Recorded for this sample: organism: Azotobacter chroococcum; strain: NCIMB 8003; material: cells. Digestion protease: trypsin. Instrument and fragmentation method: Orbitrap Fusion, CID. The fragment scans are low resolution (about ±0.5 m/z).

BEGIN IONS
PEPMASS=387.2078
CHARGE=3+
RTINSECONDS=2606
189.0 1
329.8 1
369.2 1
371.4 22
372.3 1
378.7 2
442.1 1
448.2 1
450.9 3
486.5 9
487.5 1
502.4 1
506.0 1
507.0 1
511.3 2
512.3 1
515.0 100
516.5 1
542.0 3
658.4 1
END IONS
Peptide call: MGAEIFHNLK (secure, 99%)
Chemical formula: C52H82N14O14S; Bonds covered: 3 of 9; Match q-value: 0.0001; Precursor neutral mass: 1158.602 Da; Stretches of unproven order: A3-F6, H7-K10
Peak identities:
511.3 y4
486.5 y8++
515.0 y9++
512.3 y4 isotope